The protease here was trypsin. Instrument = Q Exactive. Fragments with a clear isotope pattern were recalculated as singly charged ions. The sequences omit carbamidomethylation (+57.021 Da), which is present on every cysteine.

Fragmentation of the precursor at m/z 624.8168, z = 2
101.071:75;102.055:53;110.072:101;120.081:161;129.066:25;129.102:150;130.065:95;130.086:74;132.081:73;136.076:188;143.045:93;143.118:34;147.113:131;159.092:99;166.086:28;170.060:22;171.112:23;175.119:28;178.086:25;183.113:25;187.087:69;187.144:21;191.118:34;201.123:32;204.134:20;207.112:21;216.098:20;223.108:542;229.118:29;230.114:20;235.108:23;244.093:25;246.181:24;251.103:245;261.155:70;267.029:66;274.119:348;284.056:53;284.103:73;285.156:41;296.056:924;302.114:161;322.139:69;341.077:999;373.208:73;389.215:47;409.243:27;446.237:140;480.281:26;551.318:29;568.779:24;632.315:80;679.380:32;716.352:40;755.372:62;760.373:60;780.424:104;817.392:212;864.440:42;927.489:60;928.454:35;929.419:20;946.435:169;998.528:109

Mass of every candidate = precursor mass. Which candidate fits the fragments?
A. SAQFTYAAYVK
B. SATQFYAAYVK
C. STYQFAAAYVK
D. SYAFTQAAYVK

Option D. The b and y ion matches total 5 for A, 5 for B, 5 for C and 11 for D.

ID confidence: firm, 99%
Fragment matches:
y1 147.113
y2 246.181
y3 409.243
y4 480.281
y5 551.318
y6 679.380
y7 780.424
y8 927.489
y9 998.528
b2 251.103
b3 322.139
y1-H2O 129.102
y1-NH3 130.086
a2 223.108
imm(Q) 101.071
imm(F) 120.081
imm(Y) 136.076